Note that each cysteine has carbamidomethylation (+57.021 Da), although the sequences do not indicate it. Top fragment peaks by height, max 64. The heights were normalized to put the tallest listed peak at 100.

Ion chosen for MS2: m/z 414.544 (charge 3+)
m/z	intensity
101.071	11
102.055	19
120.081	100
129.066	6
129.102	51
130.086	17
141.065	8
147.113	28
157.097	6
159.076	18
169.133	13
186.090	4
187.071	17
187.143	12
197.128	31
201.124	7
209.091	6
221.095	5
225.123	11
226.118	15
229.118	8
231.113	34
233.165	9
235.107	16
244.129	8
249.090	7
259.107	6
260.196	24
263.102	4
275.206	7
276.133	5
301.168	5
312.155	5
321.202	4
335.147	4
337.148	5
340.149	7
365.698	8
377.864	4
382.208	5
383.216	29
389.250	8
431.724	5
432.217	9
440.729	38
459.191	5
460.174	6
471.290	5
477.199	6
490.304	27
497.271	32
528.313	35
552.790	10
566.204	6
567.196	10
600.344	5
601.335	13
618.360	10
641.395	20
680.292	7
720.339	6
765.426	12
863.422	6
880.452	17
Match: M[Oxidation]TLDFQTNKK
Est. probability: 0.99
Chemical formula: C53H88N14O18S | Monoisotopic mass: 1240.6122 Da | Protein match: 40S ribosomal protein S17 (AXG93_700s1060, A0A176WPF4) | Position in protein: 24-33 | Species: Marchantia polymorpha | Neutral mass: 1240.610 Da
Fragment ions: 101.071 is imm(Q), 120.081 is imm(F), 129.102 is y1-H2O, 130.086 is y1-NH3, 147.113 is y1, 201.124 is internal LD-CO, 221.095 is a2, 229.118 is internal LD, 235.107 is internal DF-CO, 249.090 is b2, 263.102 is internal DF, 275.206 is y2, 276.133 is internal FQ, 301.168 is y5-NH3++, 383.216 is y6++, 389.250 is y3, 431.724 is y7-H2O++, 432.217 is y7-NH3++, 440.729 is y7++, 459.191 is b4-H2O, 477.199 is b4, 497.271 is y8++, 600.344 is y5-H2O, 601.335 is y5-NH3, 618.360 is y5, 765.426 is y6, 863.422 is y7-NH3, 880.452 is y7

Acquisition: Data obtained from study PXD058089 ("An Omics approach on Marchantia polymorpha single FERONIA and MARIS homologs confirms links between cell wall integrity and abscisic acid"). The biological material was derived from Marchantia polymorpha. Experimental condition: run type: fraction series; material: thallus with rhizoids; pooled conditions: Tak-1, Tak-2, Mpfer-1, Mpmri-1; extract: strong cation exchange fractionation; fraction: SCX fraction 6. Enzyme used for proteolysis: trypsin. Measured on Q Exactive Plus (HCD).